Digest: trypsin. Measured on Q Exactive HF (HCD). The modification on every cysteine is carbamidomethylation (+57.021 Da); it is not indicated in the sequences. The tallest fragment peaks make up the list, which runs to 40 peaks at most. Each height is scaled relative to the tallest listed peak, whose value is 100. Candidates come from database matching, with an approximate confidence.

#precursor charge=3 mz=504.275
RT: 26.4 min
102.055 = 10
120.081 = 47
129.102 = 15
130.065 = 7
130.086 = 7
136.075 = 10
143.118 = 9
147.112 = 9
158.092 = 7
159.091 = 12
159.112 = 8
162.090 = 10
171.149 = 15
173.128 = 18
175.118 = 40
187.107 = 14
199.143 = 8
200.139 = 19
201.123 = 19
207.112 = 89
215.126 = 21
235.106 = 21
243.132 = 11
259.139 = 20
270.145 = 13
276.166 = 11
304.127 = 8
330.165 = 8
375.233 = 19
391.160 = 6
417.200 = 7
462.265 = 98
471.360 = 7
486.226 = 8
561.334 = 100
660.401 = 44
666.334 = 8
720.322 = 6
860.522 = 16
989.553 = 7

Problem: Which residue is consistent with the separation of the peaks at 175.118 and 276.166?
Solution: Difference 101.048, in line with threonine (T) (residue mass 101.048).

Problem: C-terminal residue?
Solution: R = arginine.

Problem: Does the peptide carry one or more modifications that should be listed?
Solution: No reportable modification.

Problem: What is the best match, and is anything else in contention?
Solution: SFSSLESLVVSVTR, 99%

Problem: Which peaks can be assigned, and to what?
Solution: immonium E = 102.055, immonium F = 120.081, y1-NH3 = 158.092, internal VS-CO = 159.112, internal VV-CO = 171.149, internal SL-CO = 173.128, y1 = 175.118, internal VS = 187.107, internal VV = 199.143, internal SL = 201.123, a2 = 207.112, b2 = 235.106, internal LE = 243.132, y2-NH3 = 259.139, y2 = 276.166, b3-H2O = 304.127, internal SLE = 330.165, y3 = 375.233, b4-H2O = 391.160, y4 = 462.265, y5 = 561.334, y6 = 660.401, b7-H2O = 720.322, y8 = 860.522, y9 = 989.553

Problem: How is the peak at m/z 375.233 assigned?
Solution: Assignment for m/z 375.233: y3, i.e. the last 3 residues (VTR), charge 1+.